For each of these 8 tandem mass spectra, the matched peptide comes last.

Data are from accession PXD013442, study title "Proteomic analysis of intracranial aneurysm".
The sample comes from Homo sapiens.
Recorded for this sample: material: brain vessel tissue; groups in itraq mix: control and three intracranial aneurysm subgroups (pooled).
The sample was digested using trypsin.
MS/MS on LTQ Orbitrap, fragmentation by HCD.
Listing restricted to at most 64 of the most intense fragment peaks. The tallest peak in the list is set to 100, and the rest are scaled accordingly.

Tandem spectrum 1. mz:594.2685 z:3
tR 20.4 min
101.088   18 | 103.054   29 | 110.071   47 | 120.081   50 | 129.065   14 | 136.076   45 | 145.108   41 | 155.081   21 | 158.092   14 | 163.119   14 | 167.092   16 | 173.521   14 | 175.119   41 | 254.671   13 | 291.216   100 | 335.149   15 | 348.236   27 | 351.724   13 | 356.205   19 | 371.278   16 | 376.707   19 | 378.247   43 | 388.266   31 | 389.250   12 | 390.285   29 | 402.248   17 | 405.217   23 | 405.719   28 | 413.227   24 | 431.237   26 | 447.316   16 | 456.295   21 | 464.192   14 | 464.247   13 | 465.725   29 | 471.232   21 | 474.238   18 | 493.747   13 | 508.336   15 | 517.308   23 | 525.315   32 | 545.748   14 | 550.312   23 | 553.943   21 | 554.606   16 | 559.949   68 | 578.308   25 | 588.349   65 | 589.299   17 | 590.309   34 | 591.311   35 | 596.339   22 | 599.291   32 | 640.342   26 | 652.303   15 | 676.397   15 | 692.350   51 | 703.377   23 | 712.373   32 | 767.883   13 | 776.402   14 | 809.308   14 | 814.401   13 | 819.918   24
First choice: [iTRAQ4plex]-IIHEDGYSEEEC[Carbamidomethyl]R
Conf.: high, 99%
Mods: an iTRAQ 4-plex tag on the N-terminus and carbamidomethylation on C12
Precursor mass error: -1.1 ppm
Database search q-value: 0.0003
Protein match: Guanine nucleotide-binding protein G(i) subunit alpha-2 (GNAI2, P04899)
Matched peaks:
175.12 y1
335.15 y2
464.19 y3
809.31 y6
371.28 b2
508.34 b3
254.67 b3++
376.71 b5++
405.22 b6++
158.09 y1-NH3
110.07 H immonium
136.08 Y immonium
145.11 cleaved tag

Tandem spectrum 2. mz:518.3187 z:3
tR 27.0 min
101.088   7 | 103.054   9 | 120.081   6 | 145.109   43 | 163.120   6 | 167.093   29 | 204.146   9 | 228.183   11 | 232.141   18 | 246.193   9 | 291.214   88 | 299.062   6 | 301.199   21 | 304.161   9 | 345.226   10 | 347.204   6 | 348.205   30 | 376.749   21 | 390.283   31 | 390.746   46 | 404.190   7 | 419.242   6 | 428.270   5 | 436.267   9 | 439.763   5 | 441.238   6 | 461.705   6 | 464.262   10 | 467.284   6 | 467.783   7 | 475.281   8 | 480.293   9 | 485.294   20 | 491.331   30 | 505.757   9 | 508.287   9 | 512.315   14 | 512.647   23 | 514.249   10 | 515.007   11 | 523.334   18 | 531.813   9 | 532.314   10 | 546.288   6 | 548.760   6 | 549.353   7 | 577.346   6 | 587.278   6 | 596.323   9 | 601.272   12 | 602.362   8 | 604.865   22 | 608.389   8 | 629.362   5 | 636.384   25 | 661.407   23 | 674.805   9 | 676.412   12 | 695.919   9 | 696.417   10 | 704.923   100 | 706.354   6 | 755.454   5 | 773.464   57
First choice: [iTRAQ4plex]-SIYK[iTRAQ4plex]PGQTVK[iTRAQ4plex]
Conf.: high, 99%
Mods: an iTRAQ 4-plex tag on the N-terminus, an iTRAQ 4-plex tag on K4 and an iTRAQ 4-plex tag on K10
Precursor mass error: -0.5 ppm
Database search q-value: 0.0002
Protein match: Alpha-2-macroglobulin (A2M, P01023)
Matched peaks:
291.21 y1
390.28 y2
491.33 y3
676.41 y5
773.46 y6
523.33 y7++
604.87 y8++
661.41 y9++
232.14 b1
345.23 b2
508.29 b3
390.75 b4++
467.78 b6++
531.81 b7++
602.36 y4-NH3
755.45 y6-H2O
204.15 a1
480.29 a3
512.32 precursor-H2O+++
512.65 precursor-NH3+++
436.27 internal YK[iTRAQ4plex]
549.35 internal IYK[iTRAQ4plex]
145.11 cleaved tag
532.31 b7++ isotope

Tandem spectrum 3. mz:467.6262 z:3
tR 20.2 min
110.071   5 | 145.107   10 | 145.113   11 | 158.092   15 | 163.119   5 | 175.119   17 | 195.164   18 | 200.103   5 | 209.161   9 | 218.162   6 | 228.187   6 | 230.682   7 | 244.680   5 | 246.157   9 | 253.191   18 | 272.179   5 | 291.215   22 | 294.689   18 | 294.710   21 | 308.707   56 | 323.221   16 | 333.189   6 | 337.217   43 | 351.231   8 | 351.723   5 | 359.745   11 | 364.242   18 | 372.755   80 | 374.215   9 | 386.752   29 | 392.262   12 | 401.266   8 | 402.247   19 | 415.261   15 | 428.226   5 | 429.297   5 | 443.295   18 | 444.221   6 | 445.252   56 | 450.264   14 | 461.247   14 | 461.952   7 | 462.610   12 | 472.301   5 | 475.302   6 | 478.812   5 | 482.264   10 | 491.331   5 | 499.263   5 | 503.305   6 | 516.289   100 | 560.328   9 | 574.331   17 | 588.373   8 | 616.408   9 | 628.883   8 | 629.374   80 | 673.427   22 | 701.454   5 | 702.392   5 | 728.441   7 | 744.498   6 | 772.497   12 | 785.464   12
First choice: [iTRAQ4plex]-K[iTRAQ4plex]AQGVLAAQAR
Conf.: high, 99%
Mods: an iTRAQ 4-plex tag on the N-terminus and an iTRAQ 4-plex tag on K1
Precursor mass error: +4.6 ppm
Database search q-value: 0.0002
Protein match: Laminin subunit beta-2 (LAMB2, P55268)
Matched peaks:
175.12 y1
246.16 y2
374.22 y3
445.25 y4
516.29 y5
629.37 y6
728.44 y7
785.46 y8
209.16 b1++
244.68 b2++
616.41 b3
308.71 b3++
673.43 b4
337.22 b4++
772.50 b5
386.75 b5++
443.30 b6++
478.81 b7++
158.09 y1-NH3
428.23 y4-NH3
499.26 y5-NH3
744.50 a5
461.95 precursor-NH3+++
200.10 internal AQ

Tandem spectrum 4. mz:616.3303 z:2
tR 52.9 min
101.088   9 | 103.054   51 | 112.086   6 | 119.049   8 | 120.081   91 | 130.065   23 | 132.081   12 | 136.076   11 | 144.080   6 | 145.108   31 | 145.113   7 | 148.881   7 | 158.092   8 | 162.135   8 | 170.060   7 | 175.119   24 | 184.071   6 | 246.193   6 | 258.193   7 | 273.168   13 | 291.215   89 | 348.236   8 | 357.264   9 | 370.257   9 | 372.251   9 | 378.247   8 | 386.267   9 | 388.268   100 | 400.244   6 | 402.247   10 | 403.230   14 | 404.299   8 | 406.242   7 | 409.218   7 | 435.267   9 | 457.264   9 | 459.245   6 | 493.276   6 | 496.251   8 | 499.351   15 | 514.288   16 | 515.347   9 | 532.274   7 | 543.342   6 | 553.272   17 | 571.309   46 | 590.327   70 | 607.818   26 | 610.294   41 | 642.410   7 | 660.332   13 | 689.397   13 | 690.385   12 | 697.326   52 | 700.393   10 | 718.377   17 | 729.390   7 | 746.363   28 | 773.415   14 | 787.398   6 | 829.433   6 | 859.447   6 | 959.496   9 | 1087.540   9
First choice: [iTRAQ4plex]-QWLQEIDR
Conf.: fairly high, 90%
Mods: an iTRAQ 4-plex tag on the N-terminus
Precursor mass error: -1.5 ppm
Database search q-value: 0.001
Matched peaks:
175.12 y1
403.23 y3
532.27 y4
660.33 y5
773.42 y6
959.50 y7
273.17 b1
459.25 b2
700.39 b4
829.43 b5
158.09 y1-NH3
607.82 precursor-NH3++
112.09 R-NH3 immonium
145.11 cleaved tag

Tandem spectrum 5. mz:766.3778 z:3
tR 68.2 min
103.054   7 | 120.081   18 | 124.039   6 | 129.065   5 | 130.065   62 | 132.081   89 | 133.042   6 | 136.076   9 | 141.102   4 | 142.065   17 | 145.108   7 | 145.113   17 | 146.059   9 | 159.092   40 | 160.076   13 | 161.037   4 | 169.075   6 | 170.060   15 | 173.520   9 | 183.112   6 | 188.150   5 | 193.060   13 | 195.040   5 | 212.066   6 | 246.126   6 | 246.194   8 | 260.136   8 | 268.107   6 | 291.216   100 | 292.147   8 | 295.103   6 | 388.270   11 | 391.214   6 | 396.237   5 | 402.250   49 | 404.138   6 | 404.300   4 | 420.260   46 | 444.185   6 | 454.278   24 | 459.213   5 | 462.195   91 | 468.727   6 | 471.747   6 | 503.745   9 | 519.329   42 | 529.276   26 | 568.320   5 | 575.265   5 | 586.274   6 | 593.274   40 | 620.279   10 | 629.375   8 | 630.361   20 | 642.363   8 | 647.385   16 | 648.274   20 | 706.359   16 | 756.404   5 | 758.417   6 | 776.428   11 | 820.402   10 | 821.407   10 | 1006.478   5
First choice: [iTRAQ4plex]-M[Oxidation]VSDINNAWGC[Carbamidomethyl]LEQVEK[iTRAQ4plex]
Conf.: high, 99%
Mods: an iTRAQ 4-plex tag on the N-terminus, oxidation on M1, carbamidomethylation on C11 and an iTRAQ 4-plex tag on K17
Precursor mass error: +1.9 ppm
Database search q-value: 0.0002
Protein match: Alpha-actinin-1 (ACTN1, P12814)
Matched peaks:
291.22 y1
420.26 y2
519.33 y3
647.39 y4
776.43 y5
292.15 b1
391.21 b2
593.27 b4
706.36 b5
820.40 b6
402.25 y2-H2O
629.38 y4-H2O
630.36 y4-NH3
758.42 y5-H2O
529.28 b4-CH4SO
575.27 b4-H2O
642.36 b5-CH4SO
756.40 b6-CH4SO
404.14 internal WGC[Carbamidomethyl]
133.04 C(cam) immonium
159.09 W immonium

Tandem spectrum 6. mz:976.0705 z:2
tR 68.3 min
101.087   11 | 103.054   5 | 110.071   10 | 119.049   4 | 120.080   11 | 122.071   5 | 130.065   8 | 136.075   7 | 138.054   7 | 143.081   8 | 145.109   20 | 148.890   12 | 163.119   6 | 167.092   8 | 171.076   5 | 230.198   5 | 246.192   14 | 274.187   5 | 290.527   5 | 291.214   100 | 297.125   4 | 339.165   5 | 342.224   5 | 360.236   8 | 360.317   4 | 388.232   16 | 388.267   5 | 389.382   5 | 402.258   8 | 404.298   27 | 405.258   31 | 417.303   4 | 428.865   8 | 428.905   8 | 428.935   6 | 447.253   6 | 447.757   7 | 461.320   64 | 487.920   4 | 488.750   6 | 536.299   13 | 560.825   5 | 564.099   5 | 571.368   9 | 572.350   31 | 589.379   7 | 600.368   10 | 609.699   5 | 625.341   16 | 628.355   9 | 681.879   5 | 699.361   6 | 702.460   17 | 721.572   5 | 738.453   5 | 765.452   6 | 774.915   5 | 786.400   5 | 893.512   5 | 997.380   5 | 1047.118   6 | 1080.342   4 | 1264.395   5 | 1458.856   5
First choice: [iTRAQ4plex]-K[iTRAQ4plex]GGSFQLNELQGLK[iTRAQ4plex]
Conf.: high, 99%
Mods: an iTRAQ 4-plex tag on the N-terminus, an iTRAQ 4-plex tag on K1 and an iTRAQ 4-plex tag on K14
Precursor mass error: +0.0 ppm
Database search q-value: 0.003
Protein match: Lactotransferrin (LTF, P02788)
Matched peaks:
291.21 y1
404.30 y2
461.32 y3
589.38 y4
702.46 y5
417.30 b1
765.45 b5
893.51 b6
560.83 b8++
625.34 b9++
681.88 b10++
274.19 y1-NH3
571.37 y4-H2O
572.35 y4-NH3
600.37 b4-H2O
120.08 F immonium
145.11 cleaved tag

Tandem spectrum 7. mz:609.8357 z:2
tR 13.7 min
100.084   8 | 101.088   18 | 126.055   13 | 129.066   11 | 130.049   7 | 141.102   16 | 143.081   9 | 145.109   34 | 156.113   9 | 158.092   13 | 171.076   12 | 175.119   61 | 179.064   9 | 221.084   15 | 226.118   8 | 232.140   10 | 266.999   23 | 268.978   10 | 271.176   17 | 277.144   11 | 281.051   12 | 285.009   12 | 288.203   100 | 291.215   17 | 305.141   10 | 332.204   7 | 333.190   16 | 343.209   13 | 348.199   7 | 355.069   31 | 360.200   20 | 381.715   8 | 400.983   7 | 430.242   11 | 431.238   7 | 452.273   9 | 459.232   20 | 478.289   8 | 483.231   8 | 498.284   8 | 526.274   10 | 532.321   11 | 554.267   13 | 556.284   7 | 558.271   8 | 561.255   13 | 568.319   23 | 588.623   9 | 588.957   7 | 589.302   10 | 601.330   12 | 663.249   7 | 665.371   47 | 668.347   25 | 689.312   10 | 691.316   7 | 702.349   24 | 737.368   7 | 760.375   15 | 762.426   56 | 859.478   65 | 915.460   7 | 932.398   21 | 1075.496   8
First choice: [iTRAQ4plex]-SQPPPPQPAR
Conf.: high, 99%
Mods: an iTRAQ 4-plex tag on the N-terminus
Precursor mass error: -5.7 ppm
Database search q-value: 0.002
Protein match: Collagen alpha-3(VI) chain (COL6A3, P12111)
Matched peaks:
175.12 y1
343.21 y3
568.32 y5
665.37 y6
333.19 y6++
762.43 y7
381.72 y7++
859.48 y8
430.24 y8++
232.14 b1
360.20 b2
158.09 y1-NH3
332.20 a2
601.33 precursor-NH3++
145.11 cleaved tag

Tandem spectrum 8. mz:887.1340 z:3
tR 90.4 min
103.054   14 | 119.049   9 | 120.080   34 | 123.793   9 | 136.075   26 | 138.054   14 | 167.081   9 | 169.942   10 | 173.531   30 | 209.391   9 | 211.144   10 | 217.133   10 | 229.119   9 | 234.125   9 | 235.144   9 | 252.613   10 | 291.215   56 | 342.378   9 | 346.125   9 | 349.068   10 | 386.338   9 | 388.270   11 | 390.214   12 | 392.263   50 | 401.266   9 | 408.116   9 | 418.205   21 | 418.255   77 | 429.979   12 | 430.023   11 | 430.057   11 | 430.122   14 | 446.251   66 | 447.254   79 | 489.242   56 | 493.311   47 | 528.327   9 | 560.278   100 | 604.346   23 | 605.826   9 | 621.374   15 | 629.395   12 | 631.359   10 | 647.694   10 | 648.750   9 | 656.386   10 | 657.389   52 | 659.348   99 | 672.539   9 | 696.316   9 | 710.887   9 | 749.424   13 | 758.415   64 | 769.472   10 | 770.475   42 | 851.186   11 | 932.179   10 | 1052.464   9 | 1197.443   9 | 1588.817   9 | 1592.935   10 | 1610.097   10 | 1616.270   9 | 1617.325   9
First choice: [iTRAQ4plex]-DSAAAVVVYDITNVNSFQQTTK[iTRAQ4plex]
Conf.: fairly high, 90%
Mods: an iTRAQ 4-plex tag on the N-terminus and an iTRAQ 4-plex tag on K22
Precursor mass error: +2.2 ppm
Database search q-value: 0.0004
Matched peaks:
291.22 y1
392.26 y2
493.31 y3
621.37 y4
749.42 y5
418.21 b3
489.24 b4
560.28 b5
659.35 b6
758.42 b7
604.35 y4-NH3
390.21 a3
229.12 internal DI
120.08 F immonium
136.08 Y immonium